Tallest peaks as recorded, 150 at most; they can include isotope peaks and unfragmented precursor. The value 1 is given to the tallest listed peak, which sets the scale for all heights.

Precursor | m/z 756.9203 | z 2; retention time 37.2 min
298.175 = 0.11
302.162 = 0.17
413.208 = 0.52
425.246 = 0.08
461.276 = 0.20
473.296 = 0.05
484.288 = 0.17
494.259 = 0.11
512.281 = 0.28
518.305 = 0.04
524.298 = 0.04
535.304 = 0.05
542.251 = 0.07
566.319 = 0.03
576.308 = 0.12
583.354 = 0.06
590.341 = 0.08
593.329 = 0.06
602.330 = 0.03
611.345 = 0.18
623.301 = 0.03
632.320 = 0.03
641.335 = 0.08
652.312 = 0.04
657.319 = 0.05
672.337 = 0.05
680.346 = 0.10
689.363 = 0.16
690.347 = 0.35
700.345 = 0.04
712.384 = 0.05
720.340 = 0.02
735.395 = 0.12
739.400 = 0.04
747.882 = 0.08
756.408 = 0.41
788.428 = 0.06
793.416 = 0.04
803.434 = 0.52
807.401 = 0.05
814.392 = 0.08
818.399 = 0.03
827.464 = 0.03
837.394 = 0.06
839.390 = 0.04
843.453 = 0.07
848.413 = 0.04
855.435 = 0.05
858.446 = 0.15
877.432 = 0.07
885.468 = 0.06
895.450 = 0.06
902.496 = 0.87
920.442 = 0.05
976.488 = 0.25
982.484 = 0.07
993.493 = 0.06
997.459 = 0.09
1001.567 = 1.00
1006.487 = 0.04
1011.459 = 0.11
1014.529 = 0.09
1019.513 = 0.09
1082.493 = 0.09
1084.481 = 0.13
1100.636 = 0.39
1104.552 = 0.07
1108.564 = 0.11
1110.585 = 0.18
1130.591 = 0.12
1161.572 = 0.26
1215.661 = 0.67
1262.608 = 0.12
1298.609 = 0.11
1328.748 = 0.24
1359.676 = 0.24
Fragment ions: 461.276 -> y5, 576.308 -> y6 +D, 690.347 -> y7 +N, 803.434 -> y8 +I, 902.496 -> y9 +V, 1001.567 -> y10 +V, 1100.636 -> y11 +V, 1215.661 -> y12 +D, 1328.748 -> y13 +L, 298.175 -> b3 +SPL, 413.208 -> b4 +D, 512.281 -> b5 +V, 611.345 -> b6 +V, 672.337 -> y7-H2O, 885.468 -> y9-NH3, 494.259 -> b5-H2O, 593.329 -> b6-H2O, 425.246 -> int. PLDV
Top hit: SPLDVVVINDTGGVK [99%]
Mods: none
Formula: C66H113N17O23
Share of listed intensity explained: 53%
Bonds covered: 9 of 14
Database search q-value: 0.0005
Peptide ends: one end was not made by the enzyme

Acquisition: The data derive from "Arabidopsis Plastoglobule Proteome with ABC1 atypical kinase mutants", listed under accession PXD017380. Taxon: Arabidopsis thaliana. Sample conditions: strain: Col-0; time: 2.5 weeks growth; medium: soil, 16 hour photoperiod. Proteins were subjected to digestion with trypsin. Data acquired on Q Exactive.